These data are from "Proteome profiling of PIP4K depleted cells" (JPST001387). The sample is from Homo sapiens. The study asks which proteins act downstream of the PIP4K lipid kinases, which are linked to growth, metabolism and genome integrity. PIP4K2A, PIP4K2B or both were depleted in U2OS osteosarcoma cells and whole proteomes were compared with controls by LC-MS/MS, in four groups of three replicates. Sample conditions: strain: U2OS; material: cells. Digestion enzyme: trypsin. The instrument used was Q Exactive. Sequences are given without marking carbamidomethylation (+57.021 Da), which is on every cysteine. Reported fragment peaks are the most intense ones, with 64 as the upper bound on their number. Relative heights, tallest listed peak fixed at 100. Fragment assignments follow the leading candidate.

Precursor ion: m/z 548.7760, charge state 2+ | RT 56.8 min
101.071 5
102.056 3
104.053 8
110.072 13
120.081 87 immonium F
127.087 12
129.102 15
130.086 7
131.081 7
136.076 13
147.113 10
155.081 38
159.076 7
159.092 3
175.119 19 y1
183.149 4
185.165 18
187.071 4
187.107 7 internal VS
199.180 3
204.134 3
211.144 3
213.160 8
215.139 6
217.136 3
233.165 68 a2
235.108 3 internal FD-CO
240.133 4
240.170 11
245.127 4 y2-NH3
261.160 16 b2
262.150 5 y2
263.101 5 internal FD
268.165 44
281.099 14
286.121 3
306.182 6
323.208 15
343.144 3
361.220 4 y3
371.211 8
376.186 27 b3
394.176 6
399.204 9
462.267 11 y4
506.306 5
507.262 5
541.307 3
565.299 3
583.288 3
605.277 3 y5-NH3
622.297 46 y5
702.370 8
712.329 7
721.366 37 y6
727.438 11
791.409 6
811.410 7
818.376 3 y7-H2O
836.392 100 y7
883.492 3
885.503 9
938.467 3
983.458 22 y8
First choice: LFDVCTVSR, 99%
Modified residues: only the fixed ones
Chemical formula: C47H77N13O15S
Calculated monoisotopic mass: 1095.5383 Da
Precursor error: -0.8 ppm
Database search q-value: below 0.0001
Protein: Cyclin-dependent kinase 6 (CDK6, Q00534)
Position in protein: 79-87
Precursor neutral mass: 1095.537 Da
Order taken from the database: none